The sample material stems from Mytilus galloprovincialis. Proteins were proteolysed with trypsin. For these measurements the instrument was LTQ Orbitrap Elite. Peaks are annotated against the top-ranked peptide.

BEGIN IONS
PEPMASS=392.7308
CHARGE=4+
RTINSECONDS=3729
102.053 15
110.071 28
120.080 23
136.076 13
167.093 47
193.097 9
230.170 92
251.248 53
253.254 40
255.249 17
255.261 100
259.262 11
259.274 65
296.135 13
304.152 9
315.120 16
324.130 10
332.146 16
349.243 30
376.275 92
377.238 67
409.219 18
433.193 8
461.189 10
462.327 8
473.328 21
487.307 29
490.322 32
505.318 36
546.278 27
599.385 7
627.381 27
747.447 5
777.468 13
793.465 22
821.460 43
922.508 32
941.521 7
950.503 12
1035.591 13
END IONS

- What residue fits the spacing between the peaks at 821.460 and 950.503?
  Gap: 129.043 | Match: glutamate (E) | Residue mass: 129.043

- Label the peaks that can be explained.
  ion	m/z
Imm-H	110.071
Imm-F	120.080
tag ion	230.170
a(1)	349.243
y(1)	376.275
b(1)	377.238
int. HH(+57.02)E	461.189
a(2)	462.327
y(2)-H2O	487.307
b(2)	490.322
y(2)	505.318
a(3)	599.385
b(3)	627.381
y(4)	747.447
a(4)	793.465
b(4)	821.460
a(5)	922.508
y(5)	941.521
b(5)	950.503

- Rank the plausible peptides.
  * (+229.16)-FIHH(+57.02)EIEK(+229.16) | 90%